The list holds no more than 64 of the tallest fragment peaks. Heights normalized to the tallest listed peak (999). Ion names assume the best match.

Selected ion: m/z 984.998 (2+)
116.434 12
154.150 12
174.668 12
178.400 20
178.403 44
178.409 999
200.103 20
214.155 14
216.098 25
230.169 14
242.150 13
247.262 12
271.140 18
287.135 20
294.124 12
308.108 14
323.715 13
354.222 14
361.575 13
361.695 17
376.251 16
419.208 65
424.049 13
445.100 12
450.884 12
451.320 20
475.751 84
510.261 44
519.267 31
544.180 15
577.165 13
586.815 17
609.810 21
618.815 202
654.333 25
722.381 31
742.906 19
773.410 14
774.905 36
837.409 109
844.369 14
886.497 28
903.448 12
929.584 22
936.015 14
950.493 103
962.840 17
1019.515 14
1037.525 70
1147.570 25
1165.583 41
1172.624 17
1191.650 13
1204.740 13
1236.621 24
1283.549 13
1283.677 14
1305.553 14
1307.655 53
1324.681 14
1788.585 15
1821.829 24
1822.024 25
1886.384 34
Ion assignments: 308.108 (y3); 376.251 (b1); 722.381 (b4); 837.409 (b5); 950.493 (b6); 1037.525 (b7); 1165.583 (b8); 1236.621 (b9); 1307.655 (b10); 773.410 (b5-CH4SO); 886.497 (b6-CH4SO); 1147.570 (b8-H2O); 1172.624 (b9-CH4SO)
Ranked matches:
#1 [TMTpro]-AM[Oxidation]QADISQAAQILSSD, confident
Molecular formula: C75[13C]7H138N20[15N]2O31S; Calculated mass: 1967.9795 Da; Explained intensity: 20%; Bonds covered: 9 of 15; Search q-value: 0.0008; Protein: Lamina-associated polypeptide 2, isoform alpha (TMPO, P42166); Protein's organism: Homo sapiens; Stretches of unproven order: M2-A4, Q11-L13, S14-D16

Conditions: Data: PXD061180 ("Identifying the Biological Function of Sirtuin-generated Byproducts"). Biological source: Homo sapiens. Recorded for this sample: strain: HCT116; material: cell lysate; extract: soluble fraction after 48-58 °C heat gradient; multiplexed treatments: water control, O-acetyl-ADP-ribose, ADP-ribose, nicotinamide, NAD, AMP (1 mM each). The sample was digested using trypsin. Setup: Orbitrap Fusion Lumos, HCD.